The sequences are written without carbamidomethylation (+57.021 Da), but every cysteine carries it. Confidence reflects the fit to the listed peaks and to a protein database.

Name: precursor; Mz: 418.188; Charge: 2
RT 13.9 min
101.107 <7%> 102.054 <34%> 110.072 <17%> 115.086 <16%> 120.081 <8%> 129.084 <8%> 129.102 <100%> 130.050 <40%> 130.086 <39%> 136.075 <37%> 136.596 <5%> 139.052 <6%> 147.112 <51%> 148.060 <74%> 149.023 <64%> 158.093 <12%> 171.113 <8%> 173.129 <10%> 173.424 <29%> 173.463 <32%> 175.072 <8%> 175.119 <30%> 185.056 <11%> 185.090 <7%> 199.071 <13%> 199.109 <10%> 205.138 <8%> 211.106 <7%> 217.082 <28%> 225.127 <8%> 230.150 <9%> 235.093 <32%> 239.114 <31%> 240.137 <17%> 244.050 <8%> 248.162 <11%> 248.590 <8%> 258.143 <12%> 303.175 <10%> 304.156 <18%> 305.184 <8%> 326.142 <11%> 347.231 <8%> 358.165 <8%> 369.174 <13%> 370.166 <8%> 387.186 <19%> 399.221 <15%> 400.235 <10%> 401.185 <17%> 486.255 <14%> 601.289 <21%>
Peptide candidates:
  KEEVDSE | 98%
Calculated mass: 834.3607 Da; Share of listed intensity explained: 32%; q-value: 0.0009; Organism: Fusobacterium nucleatum
Fragment matches: 148.060 = y1, 235.093 = y2, 258.143 = b2, 387.186 = b3, 486.255 = b4, 601.289 = b5, 130.050 = y1-H2O, 217.082 = y2-H2O, 240.137 = b2-H2O, 369.174 = b3-H2O, 370.166 = b3-NH3, 101.107 = a1, 230.150 = a2, 102.054 = immonium E

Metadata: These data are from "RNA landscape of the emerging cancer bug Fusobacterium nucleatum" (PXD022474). Sample: Fusobacterium nucleatum subsp. nucleatum ATCC 23726. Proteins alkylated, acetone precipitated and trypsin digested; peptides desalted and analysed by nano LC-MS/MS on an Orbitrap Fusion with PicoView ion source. The digest was prepared with trypsin. Spectra were acquired by HCD fragmentation; the instrument was Orbitrap Fusion.